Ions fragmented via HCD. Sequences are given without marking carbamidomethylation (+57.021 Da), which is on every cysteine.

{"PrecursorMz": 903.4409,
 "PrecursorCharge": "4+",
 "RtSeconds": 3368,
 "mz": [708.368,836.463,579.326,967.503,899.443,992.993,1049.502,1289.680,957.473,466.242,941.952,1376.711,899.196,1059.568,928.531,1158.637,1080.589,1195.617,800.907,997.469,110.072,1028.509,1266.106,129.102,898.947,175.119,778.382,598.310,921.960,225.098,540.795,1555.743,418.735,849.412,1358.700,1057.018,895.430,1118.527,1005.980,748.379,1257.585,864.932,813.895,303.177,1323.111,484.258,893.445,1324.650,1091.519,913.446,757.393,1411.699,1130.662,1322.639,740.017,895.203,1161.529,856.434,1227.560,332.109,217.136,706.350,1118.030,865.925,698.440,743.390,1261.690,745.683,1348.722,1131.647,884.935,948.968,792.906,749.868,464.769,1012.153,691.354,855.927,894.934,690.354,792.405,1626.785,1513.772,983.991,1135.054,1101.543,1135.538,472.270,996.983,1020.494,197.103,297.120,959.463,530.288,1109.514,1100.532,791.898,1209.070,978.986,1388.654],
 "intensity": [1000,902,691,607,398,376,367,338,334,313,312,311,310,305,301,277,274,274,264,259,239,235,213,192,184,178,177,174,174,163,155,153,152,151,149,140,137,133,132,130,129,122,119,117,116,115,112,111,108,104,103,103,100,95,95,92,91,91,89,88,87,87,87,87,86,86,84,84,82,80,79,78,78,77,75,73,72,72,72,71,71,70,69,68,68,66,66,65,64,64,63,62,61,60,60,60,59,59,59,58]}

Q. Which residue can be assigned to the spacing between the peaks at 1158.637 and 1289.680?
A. Subtraction gives 131.043, which matches the residue mass of methionine (M) (131.040).

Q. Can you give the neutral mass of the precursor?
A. 3609.734 Da, from (m/z − 1.00728) × 4.

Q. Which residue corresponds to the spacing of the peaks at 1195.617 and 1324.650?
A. The match is glutamate (E): gap 129.033, residue mass 129.043.

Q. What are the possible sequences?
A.
1. NNVKLLTEM[Oxidation]VMSHSQGGAAAGSSEDLMKELYQR, probability 98%

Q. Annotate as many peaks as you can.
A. immonium H 110.07, y1 175.12, internal-SH-28 197.10, internal-SH 225.10, y2 303.18, internal-SED 332.11, y6^2+ 418.74, y3 466.24, y7^2+ 484.26, b9^2+ 530.29, y8^2+ 540.80, y4 579.33, y9^2+ 598.31, y5-18 690.35, y5-17 691.35, y11^2+ 706.35, y5 708.37, y21^3+ 745.68, b13-18^2+ 748.38, y12^2+ 749.87, b13^2+ 757.39, y13^2+ 778.38, b14-18^2+ 791.90, b14-18^2+ M+1 792.41, b14-18^2+ M+2 792.91, b14^2+ 800.91, y14^2+ 813.90, y6 836.46, y15^2+ 849.41, b15-18^2+ 855.93, b15-18^2+ M+1 856.43, b15^2+ 864.93, y16^2+ 884.94, b16^2+ 893.45, precursor-18^4+ 898.95, precursor-17^4+ 899.20, precursor-17^4+ M+1 899.44, y17^2+ 913.45, b17^2+ 921.96, y18^2+ 941.95, b18-17^2+ 948.97, b18^2+ 957.47, y7 967.50, b19-18^2+ 983.99, b19^2+ 992.99, y19-18^2+ 996.98, y19-17^2+ 997.47, y19^2+ 1005.98, b20^2+ 1028.51, y20^2+ 1049.50, b21^2+ 1057.02, b9 1059.57, y8 1080.59, b22-18^2+ 1091.52, b22^2+ 1100.53, y21-17^2+ 1109.51, y21^2+ 1118.03, y21^2+ M+1 1118.53, b23-18^2+ 1135.05, b23-17^2+ 1135.54, b10 1158.64, y22^2+ 1161.53, y9 1195.62, b25-17^2+ 1257.59, b11 1289.68, b26^2+ 1322.64, y10 1324.65, b12-18 1358.70, b12 1376.71, y11 1411.70, b13 1513.77, y13 1555.74, y14 1626.79

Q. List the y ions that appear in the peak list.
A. y1, y2, y3, y4, y5, y6, y7, y8, y9, y10, y11, y12, y13, y14, y15, y16, y17, y18, y19, y20, y21 and y22.

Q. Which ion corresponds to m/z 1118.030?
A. The m/z 1118.030 peak is y21^2+, meaning the last 21 residues (HSQGGAAAGSSEDLMKELYQR), charge 2+.

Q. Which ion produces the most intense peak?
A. The peak at m/z 708.368 is assigned to y5, which represents the last 5 residues (ELYQR), charge 1+.

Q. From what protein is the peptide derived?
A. ADP-ribosylation factor-binding protein GGA1 (GGA1, Q9UJY5), residues 223 to 255.